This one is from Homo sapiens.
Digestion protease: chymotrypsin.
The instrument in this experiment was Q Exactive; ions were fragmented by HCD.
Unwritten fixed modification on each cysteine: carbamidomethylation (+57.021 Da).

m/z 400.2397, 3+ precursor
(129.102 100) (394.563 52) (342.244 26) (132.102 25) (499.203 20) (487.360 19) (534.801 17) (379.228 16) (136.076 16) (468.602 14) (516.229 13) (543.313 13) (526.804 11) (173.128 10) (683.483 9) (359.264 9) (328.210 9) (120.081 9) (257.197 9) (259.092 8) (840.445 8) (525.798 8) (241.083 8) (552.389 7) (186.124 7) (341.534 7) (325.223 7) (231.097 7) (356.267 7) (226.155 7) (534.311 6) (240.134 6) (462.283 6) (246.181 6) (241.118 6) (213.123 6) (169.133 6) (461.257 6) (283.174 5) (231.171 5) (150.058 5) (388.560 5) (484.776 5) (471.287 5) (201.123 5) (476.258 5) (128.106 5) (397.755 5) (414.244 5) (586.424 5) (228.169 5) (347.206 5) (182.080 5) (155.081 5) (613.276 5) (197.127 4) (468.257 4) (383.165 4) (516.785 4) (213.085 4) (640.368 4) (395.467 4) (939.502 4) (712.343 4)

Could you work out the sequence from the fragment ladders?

The precursor is at m/z 400.2397, its charge is 3+, and its neutral mass is 1197.697 Da.

y series, C-terminal end first, starting from the mass of water plus a proton (19.018):
y1 132.102: +113.084 = L/I
y2 231.171: +99.069 = V
y3 359.264: +128.093 = K
y4 487.360: +128.096 = K
y5 586.424: +99.064 = V
y6 683.483: +97.059 = P
Last y ion to MH+: 515.22 = a gap, not read here

b-ion series, N-terminus onward, starting at 1.007 (a proton):
b? 516.229: +515.222 = a gap, not read here
b? 613.276: +97.047 = P
b? 712.343: +99.067 = V
b? 840.445: +128.102 = K
Gap between the last b ion and the whole peptide (MH+, less water): 340.25 = a gap, not read here

Sequence with mass gaps: <515.222>PVKKVL. Read L as L or I.

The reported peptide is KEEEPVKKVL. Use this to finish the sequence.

515.222 Da is KEEE, whose residues add up to 515.223.
Peptide mass: 1197.697 Da (calculated).

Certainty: almost certain, 99%
Assignments: 132.10 -> y1; 169.13 -> int. PV-CO; 197.13 -> int. PV; 228.17 -> int. VK; 231.10 -> int. EE-CO; 231.17 -> y2; 240.13 -> b2-H2O; 241.08 -> int. EE-H2O; 241.12 -> b2-NH3; 257.20 -> int. KK; 259.09 -> int. EE; 325.22 -> int. PVK; 342.24 -> y6^2; 356.27 -> int. VKK; 359.26 -> y3; 394.56 -> parent-NH3^3; 397.76 -> y7-H2O^2; 462.28 -> y8-H2O^2; 471.29 -> y8^2; 476.26 -> b8-NH3^2; 484.78 -> b8^2; 487.36 -> y4; 499.20 -> b4-NH3; 516.23 -> b4; 525.80 -> b9-NH3^2; 526.80 -> y9-H2O^2; 534.31 -> b9^2; 552.39 -> int. PVKKV; 586.42 -> y5; 613.28 -> b5; 683.48 -> y6; 712.34 -> b6; 840.45 -> b7